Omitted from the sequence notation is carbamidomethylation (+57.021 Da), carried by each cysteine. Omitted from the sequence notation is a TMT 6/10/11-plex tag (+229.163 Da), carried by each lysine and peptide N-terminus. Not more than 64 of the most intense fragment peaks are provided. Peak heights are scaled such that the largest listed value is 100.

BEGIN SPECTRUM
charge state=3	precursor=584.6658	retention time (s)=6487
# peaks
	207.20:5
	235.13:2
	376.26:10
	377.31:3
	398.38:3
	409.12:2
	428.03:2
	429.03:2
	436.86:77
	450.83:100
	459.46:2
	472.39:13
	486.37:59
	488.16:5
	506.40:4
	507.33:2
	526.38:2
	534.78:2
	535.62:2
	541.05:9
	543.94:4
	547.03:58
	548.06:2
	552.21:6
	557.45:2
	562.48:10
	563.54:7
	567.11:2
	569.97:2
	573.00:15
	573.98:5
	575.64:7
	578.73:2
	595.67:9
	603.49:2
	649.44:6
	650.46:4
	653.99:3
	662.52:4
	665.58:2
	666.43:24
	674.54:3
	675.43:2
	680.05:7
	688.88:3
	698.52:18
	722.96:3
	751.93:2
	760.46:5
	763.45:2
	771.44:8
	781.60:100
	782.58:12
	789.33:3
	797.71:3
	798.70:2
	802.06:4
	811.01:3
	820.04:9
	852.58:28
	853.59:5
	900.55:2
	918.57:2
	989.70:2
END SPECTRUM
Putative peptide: YICPHAPVRPVTL
Chance of being right: 99%
PTMs: only the fixed ones
Formula: C78[13C]4H131N20[15N]O19S
Precursor mass error: +0.0 ppm
Protein: Acyl-protein thioesterase 1 (LYPLA1, O75608)
Precursor neutral mass: 1750.976 Da
Termini: one end was not made by the enzyme
Annotation: 450.83 b5(2+), 486.37 b6(2+), 506.40 b2, 541.05 b12(3+), 543.94 y10(2+), 662.52 b9(2+), 666.43 b3, 760.46 b11(2+), 763.45 b4, 781.60 y7, 782.58 y7 M+1, 811.01 b12(2+), 852.58 y8, 853.59 y8 M+1, 900.55 b5, 989.70 y9

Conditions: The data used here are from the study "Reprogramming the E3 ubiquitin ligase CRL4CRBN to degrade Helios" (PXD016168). Taxon: Homo sapiens. Conditions of this sample: run type: fraction series; strain: Jurkat; material: cells; health: T-cell acute lymphoblastic leukemia cell line; time: 4 hours; tmt channels: vehicle (DMSO) x3, ALV1 1 µM, ALV2 1 µM; fraction: 13. The proteins were cleaved with trypsin. The spectra come from Orbitrap Fusion Lumos, and fragmentation was by CID. Fragment m/z values are accurate only to about 0.5.